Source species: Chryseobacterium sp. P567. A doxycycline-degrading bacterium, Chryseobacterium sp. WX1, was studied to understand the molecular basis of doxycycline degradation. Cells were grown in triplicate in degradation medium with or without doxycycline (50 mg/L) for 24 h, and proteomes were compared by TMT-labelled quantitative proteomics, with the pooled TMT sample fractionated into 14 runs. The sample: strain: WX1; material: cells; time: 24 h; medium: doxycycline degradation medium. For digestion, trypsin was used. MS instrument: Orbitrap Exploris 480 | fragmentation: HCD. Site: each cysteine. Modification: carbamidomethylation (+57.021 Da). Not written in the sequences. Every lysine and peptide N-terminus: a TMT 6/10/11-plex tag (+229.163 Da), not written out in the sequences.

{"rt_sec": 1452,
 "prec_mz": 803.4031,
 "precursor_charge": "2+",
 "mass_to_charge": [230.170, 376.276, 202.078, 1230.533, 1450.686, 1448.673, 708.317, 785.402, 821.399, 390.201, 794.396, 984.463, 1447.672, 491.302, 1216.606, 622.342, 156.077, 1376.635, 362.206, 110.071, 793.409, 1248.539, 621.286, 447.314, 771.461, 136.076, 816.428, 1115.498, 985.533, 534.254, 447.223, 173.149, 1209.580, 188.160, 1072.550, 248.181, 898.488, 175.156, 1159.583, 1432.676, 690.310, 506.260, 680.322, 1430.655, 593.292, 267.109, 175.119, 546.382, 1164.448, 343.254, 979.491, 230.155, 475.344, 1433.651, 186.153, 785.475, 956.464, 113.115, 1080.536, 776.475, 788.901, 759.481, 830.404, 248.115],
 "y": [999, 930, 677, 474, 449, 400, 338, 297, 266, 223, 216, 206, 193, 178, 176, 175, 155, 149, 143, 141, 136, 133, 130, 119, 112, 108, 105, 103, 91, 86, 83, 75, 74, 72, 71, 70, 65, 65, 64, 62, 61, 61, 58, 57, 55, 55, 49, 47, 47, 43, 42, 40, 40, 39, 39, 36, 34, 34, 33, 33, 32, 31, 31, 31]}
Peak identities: [(230.170, "cleaved tag"), (376.276, "y(1)"), (1230.533, "b(9)"), (708.317, "b(5)"), (785.402, "y(4)"), (821.399, "b(6)"), (390.201, "b(1)"), (794.396, "precursor-H2O++"), (984.463, "b(7)"), (491.302, "y(2)"), (1216.606, "y(9)"), (622.342, "y(3)"), (362.206, "a(1)"), (793.409, "a(6)"), (621.286, "b(4)"), (136.076, "immonium Y"), (1115.498, "b(8)"), (985.533, "y(6)"), (534.254, "b(3)"), (447.223, "b(2)"), (1072.550, "y(7)"), (898.488, "y(5)"), (1159.583, "y(8)"), (690.310, "b(5)-H2O"), (506.260, "a(3)"), (680.322, "a(5)"), (593.292, "a(4)"), (956.464, "a(7)")]
Top hit: CGSSSIYMDK
Reliability: near certain, 99%
Other possibilities: n/a
Molecular formula: C62[13C]8H114N14[15N]2O22S2
Bonds covered: 9 of 9
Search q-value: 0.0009
Neutral mass: 1604.792 Da
Peptide ends: one end was not made by the enzyme
Residues the ladder does not order: none